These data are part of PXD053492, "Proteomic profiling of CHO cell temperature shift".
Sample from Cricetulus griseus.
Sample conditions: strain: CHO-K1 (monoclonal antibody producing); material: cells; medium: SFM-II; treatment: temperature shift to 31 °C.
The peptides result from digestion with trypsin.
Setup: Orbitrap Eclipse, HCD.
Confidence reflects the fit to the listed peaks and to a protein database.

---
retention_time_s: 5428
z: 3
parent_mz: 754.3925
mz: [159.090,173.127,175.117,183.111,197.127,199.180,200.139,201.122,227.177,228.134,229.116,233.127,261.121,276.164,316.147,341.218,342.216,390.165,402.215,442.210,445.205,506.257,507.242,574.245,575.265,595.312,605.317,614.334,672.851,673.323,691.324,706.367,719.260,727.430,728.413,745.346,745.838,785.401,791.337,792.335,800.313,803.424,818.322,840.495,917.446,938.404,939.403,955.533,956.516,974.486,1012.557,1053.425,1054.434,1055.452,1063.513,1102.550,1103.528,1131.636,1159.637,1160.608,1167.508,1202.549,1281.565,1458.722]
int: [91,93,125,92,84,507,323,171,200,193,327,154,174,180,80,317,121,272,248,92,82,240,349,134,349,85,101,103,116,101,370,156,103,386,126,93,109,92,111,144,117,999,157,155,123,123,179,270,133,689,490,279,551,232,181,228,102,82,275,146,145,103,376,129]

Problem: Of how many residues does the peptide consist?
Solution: It has 21 residues.

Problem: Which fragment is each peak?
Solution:
803.424	y7
974.486	y9
1012.557	b10
727.430	b7
1159.637	b11
955.533	b9
402.215	y7++
506.257	y4
1102.550	y10
276.164	y2
706.367	y6
840.495	b8
1458.722	b14
175.117	y1
917.446	y17-H2O++
672.851	b13++
614.334	b6
605.317	y5
785.401	y7-H2O

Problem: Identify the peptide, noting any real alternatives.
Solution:
* RPVGGFLLDGFQGNPTVTETR: 99%
Another precursor seems to contribute: LINIDFTDPDESK (2+, m/z 753.86): b3 341.218, y5 575.265, y7 791.337, y8 938.404, y9 1053.425